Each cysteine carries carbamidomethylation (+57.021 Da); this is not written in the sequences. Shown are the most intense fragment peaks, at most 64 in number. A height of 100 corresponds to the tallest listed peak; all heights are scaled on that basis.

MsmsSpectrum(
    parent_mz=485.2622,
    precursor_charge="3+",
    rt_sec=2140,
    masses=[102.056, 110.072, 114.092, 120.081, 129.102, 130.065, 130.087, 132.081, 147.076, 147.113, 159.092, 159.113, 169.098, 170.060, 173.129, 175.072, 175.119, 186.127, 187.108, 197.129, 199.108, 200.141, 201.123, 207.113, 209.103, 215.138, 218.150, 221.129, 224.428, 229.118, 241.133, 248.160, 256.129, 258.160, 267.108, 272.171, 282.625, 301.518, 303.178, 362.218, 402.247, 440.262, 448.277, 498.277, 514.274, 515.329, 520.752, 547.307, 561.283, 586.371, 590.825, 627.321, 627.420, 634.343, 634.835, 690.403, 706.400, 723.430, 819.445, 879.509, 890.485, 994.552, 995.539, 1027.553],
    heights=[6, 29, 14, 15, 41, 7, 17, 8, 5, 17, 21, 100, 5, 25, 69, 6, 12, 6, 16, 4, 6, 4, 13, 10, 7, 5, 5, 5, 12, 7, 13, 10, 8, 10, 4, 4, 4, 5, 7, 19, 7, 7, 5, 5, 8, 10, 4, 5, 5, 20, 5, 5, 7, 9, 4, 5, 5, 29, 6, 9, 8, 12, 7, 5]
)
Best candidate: SVSSVDGVHALVGAR
How sure: 90%
Modifications: none; Elemental formula: C61H104N20O21; Monoisotopic mass: 1452.7685 Da; Mass error: -2.6 ppm; Explained intensity: 43%; Cleavages seen: 11 of 14; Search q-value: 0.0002; Protein: Alanine racemase (OGH68_18520, A0ABY6IC14); Location: 95-109; Taxon: Streptomyces peucetius; Residues whose order the peaks leave open: S1-V2, G7-V8, G13-A14
Annotation: immonium H = 110.072, int SS-CO = 147.076, a_2 = 159.113, b_2-H2O = 169.098, int SS = 175.072, y_1 = 175.119, b_2 = 187.108, int HA = 209.103, b_3-H2O = 256.129, y_3 = 303.178, y_7(2+) = 362.218, y_4 = 402.247, y_9(2+) = 440.262, y_5 = 515.329, y_11(2+) = 547.307, y_6 = 586.371, y_12(2+) = 590.825, y_13(2+) = 634.343, y_7-NH3 = 706.400, y_7 = 723.430, y_9 = 879.509, y_10 = 994.552

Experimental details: This one is from Streptomyces peucetius subsp. caesius. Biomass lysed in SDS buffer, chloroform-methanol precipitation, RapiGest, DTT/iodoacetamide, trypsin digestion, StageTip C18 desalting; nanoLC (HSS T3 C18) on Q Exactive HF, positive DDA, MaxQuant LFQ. Proteolytic enzyme: trypsin. The fragmentation method was HCD, and the measurements were made on Q Exactive HF.